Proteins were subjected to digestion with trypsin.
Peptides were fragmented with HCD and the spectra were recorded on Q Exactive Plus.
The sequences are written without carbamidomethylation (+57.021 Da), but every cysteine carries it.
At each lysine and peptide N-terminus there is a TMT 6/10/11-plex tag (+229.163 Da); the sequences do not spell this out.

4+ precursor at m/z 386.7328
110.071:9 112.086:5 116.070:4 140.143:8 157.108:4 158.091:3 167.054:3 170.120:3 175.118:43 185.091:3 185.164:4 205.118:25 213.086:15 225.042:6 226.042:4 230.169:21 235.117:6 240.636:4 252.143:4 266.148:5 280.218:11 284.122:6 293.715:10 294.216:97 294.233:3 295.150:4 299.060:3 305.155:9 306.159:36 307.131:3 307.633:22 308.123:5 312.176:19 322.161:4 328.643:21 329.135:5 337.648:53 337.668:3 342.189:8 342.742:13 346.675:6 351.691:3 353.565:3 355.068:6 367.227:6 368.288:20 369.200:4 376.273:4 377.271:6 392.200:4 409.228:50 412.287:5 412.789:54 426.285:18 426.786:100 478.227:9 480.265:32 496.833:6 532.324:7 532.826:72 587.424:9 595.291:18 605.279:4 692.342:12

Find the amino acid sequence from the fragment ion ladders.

At charge 4+, a precursor m/z of 386.7328 gives a neutral mass of 1542.902 Da.

y ions read from the C-terminal end; the starting point is water plus a proton (19.018):
y1 175.118: +156.100 = R
y2 312.176: +137.058 = H
y3 409.228: +97.052 = P
y4 480.265: +71.037 = A
y5 595.291: +115.026 = D
y6 692.342: +97.051 = P
MH+ - last y ion: 851.57 = a gap (residues unknown)

Sequence with mass gaps: [851.57]PDAPHR.

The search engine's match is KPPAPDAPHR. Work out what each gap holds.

(+229.16)-K(+229.16)PPA accounts for the 851.57 gap (calc. 851.563).
Peptide mass: 1542.904 Da (calculated).

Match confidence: 99%
Annotation:
175.12 y1
312.18 y2
409.23 y3
205.12 y3++
480.27 y4
240.64 y4++
595.29 y5
692.34 y6
346.68 y6++
587.42 b1
294.22 b1++
342.74 b2++
426.79 b4++
532.83 b6++
157.11 y1-H2O
158.09 y1-NH3
295.15 y2-NH3
392.20 y3-NH3
337.67 y6-H2O++
185.09 internal PD-CO
213.09 internal PD
235.12 internal PH
266.15 internal PPA
284.12 internal APD
478.23 internal PPAPD
110.07 imm. H
112.09 imm. R-NH3
230.17 tag ion